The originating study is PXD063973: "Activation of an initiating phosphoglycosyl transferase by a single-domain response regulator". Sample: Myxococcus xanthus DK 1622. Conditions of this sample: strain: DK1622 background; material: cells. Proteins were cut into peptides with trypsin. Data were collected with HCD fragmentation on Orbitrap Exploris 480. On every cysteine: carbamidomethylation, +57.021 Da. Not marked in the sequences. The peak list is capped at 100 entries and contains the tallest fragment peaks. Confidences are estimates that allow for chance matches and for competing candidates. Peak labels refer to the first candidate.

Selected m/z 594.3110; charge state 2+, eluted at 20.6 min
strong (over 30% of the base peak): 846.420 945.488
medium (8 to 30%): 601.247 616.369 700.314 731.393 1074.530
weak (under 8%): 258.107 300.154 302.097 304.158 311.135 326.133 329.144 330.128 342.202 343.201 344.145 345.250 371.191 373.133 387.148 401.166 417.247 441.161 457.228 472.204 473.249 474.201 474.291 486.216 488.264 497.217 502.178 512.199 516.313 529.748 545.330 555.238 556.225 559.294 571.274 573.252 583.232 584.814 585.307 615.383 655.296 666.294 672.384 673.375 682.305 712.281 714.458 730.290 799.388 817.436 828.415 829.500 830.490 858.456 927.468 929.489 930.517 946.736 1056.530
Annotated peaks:
345.250,y3
474.291,y4
545.330,y5
616.369,y6
731.393,y7
846.420,y8
945.488,y9
473.249,y9^2
1074.530,y10
342.202,b3
457.228,b4
828.415,y8-H2O
1056.530,y10-H2O
585.307,parent-H2O^2
300.154,int. AEV
302.097,int. DDA
326.133,int. EVD-H2O
330.128,int. VDD
344.145,int. EVD
371.191,int. AAEV
373.133,int. DDAA
387.148,int. DAAE
401.166,int. VDDA
Likeliest peptide: LEVDDAAEVVK
Chance of being right: 99%
PTMs: none | Error: -0.6 ppm | Cleavages seen: 8 of 10 | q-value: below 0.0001 | Observed mass: 1186.607 Da | Order taken from the database: V9-K11
Likely interfering peptide: EQAWLAGAAGGR, 2+, precursor 593.80. Ions: b2 258.107, b3 329.144, y7 559.294, y9 858.456, y10 929.489